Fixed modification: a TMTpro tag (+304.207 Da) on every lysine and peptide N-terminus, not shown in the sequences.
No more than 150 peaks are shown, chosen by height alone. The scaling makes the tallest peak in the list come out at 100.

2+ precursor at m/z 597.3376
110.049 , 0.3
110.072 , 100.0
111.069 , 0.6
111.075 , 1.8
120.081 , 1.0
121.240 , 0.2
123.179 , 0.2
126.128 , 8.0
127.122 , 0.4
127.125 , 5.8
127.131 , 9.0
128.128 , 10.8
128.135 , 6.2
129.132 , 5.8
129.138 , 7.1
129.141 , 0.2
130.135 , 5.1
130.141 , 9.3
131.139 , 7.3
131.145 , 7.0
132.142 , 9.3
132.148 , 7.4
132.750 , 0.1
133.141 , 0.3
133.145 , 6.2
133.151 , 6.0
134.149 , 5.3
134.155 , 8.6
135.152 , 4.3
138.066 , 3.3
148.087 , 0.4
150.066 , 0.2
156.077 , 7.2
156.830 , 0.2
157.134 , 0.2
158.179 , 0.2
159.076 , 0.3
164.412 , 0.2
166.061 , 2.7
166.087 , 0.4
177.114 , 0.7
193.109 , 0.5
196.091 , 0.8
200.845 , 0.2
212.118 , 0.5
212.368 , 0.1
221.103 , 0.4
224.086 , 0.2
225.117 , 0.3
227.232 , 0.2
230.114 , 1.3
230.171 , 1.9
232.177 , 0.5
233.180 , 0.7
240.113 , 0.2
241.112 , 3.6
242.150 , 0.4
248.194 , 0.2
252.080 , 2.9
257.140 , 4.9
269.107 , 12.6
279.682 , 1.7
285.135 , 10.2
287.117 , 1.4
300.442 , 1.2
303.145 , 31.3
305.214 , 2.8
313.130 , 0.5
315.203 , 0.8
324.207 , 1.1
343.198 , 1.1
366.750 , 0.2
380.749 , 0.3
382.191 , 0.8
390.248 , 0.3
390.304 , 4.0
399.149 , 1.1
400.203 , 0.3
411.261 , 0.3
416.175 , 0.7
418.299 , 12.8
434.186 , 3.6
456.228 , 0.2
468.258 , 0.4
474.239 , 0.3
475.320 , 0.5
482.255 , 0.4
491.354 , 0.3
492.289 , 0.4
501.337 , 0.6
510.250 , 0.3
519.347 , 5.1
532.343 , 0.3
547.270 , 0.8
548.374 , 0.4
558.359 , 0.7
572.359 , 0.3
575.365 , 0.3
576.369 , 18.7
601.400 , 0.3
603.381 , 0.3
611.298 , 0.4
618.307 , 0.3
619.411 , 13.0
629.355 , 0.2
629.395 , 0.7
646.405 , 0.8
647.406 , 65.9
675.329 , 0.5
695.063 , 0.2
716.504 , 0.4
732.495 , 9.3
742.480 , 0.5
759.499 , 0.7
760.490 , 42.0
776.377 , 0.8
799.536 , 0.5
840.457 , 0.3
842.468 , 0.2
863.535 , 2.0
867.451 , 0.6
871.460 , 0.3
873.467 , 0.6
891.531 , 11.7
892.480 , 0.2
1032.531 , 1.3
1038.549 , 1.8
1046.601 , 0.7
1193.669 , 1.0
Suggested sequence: LTGAIMHF
Probability correct: 99%
Competing matches: none
Modified residues: only the fixed ones
Elemental formula: C49[13C]7H89N11[15N]2O13S
Precursor mass error: +0.6 ppm
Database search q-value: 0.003
Measured neutral mass: 1192.661 Da
Order not fixed by the main ion series: none
Peaks accounted for: 110.072: imm(H); 111.075: imm(H) iso1; 120.081: imm(F); 126.128: reporter; 127.122: reporter; 127.125: reporter; 127.131: reporter; 128.128: reporter; 128.135: reporter; 129.132: reporter; 129.138: reporter; 129.141: reporter; 130.135: reporter; 130.141: reporter; 131.139: reporter; 131.145: reporter; 132.142: reporter; 132.148: reporter; 133.141: reporter; 133.145: reporter; 133.151: reporter; 134.149: reporter; 134.155: reporter; 135.152: reporter; 159.076: int. TG; 166.087: y1; 230.114: int. TGA; 241.112: int. MH-CO; 242.150: int. GAI; 269.107: int. MH; 285.135: y2-H2O; 303.145: y2; 305.214: tag ion; 343.198: int. TGAI; 382.191: int. IMH; 390.304: a1; 416.175: y3-H2O; 418.299: b1; 434.186: y3; 491.354: a2; 501.337: b2-H2O; 519.347: b2; 547.270: y4; 548.374: a3; 558.359: b3-H2O; 576.369: b3; 618.307: y5; 619.411: a4; 629.395: b4-H2O; 647.406: b4; 675.329: y6; 732.495: a5; 742.480: b5-H2O; 760.490: b5; 776.377: y7; 863.535: a6; 891.531: b6; 1193.669: precursor

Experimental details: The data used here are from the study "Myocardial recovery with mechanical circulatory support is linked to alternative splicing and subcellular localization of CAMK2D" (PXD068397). The sample derives from Homo sapiens. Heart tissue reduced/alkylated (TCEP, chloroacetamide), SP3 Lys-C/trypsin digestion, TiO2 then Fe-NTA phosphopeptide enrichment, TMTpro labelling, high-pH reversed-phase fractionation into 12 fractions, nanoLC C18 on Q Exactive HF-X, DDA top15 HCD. The peptides result from digestion with trypsin. Instrument used: Q Exactive HF-X. Processing: isotope clusters collapsed and converted to charge 1; other peaks left as measured.